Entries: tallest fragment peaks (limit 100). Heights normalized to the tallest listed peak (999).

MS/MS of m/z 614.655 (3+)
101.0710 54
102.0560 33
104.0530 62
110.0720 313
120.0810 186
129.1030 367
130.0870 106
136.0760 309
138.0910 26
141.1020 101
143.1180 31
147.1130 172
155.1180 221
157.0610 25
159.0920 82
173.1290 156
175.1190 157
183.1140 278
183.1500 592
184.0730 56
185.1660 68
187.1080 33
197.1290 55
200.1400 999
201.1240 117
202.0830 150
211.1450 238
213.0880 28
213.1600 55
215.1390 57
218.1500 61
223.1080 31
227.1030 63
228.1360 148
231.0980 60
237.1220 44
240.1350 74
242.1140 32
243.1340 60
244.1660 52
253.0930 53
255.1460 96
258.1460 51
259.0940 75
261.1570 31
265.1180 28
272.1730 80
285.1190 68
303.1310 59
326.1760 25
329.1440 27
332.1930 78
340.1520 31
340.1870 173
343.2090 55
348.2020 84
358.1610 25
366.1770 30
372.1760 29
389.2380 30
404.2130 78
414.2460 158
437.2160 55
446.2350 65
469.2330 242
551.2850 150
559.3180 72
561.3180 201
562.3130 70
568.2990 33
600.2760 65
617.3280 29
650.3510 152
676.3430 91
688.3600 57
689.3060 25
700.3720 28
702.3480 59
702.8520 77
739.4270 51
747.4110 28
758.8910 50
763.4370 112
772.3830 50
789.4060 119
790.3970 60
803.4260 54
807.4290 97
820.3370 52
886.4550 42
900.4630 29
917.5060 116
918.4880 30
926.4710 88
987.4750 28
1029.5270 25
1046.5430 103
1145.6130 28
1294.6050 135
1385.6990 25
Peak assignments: 101.0710 (imm Q); 102.0560 (imm E); 129.1030 (y1-18); 130.0870 (y1-17); 138.0910 (y2(2+)); 147.1130 (y1); 201.1240 (a2); 258.1460 (y2-17); 326.1760 (b3); 332.1930 (y3); 446.2350 (y4); 559.3180 (y5); 568.2990 (b5); 688.3600 (y6); 702.3480 (y12(2+)); 702.8520 (y12(2+) isotope); 758.8910 (y13(2+)); 772.3830 (y7-17); 789.4060 (y7); 807.4290 (y14(2+)); 900.4630 (y8-17); 917.5060 (y8); 1029.5270 (y9-17); 1046.5430 (y9); 1145.6130 (y10); 1385.6990 (y12-18)
Proposed peptides:
  N[Deamidated]LPIEEVEKTELNGQK (70%)
  NLPIEEVEKTELNGQK as its M+1 isotope (25%)
A deamidated peptide is hard to tell from a heavier isotope of the unmodified one.
Species: Neurospora crassa

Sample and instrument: The material is from Neurospora crassa. Recorded for this sample: strain: FGSC 2489; genotype: wild type; medium: Vogel's salts, pre-grown on 2% sucrose; treatment: D-xylose; dose: 2 mM; time: 2 minute. The peptides come from proteins digested with trypsin. Data acquired on Q Exactive.